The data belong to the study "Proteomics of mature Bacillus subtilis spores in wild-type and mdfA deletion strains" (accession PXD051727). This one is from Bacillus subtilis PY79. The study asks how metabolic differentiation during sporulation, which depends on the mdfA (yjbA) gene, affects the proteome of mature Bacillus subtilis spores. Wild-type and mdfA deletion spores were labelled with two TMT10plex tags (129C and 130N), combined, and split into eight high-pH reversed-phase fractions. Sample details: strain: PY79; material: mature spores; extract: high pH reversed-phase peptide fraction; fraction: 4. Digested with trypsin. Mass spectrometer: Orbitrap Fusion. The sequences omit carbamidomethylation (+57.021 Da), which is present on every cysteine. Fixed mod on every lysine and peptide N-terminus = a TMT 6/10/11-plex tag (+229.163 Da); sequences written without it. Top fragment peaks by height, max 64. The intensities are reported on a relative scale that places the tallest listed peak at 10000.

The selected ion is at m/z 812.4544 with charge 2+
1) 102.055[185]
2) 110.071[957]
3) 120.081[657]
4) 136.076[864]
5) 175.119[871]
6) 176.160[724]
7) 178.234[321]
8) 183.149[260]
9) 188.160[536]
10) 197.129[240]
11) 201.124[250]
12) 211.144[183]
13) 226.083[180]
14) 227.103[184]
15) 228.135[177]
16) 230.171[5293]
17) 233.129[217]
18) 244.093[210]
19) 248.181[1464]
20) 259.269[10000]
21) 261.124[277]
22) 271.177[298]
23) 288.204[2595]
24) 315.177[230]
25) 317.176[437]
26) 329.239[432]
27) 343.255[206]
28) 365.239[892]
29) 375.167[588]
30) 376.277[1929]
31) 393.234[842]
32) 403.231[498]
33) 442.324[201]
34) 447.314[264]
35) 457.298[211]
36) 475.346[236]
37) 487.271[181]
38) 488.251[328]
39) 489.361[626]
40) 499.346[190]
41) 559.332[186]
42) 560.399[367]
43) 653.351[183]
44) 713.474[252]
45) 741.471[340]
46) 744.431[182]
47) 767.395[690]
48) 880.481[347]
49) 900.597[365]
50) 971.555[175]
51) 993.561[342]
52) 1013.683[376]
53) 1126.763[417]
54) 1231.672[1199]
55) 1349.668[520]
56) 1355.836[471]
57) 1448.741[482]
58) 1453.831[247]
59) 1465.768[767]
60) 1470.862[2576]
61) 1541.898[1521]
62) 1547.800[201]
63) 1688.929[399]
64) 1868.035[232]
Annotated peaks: 136.076 imm Y, 175.119 y1, 230.171 whole tag, 271.177 y2-NH3, 288.204 y2, 365.239 a1, 375.167 internal PYN, 393.234 b1, 403.231 y3, 488.251 internal PYNL, 653.351 b3, 744.431 y6, 767.395 b4, 880.481 b5, 971.555 y8, 993.561 b6, 1231.672 y10
ID: YPYNLLIN(deam)DLR
Match probability: 98%
Mods: deamidation on N8
Elemental formula: C73[13C]4H119N16[15N]O21
Monoisotopic mass: 1622.8871 Da
Intensity explained: 34%
Backbone bonds with an ion: 8 of 10
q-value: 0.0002
Source protein: Surfactin synthase subunit 1 (srfAA, P27206)
Protein positions: 328-338
Protein's organism: Bacillus subtilis
Measured neutral mass: 1622.894 Da
Residues the ladder does not order: P2-Y3, I7-N8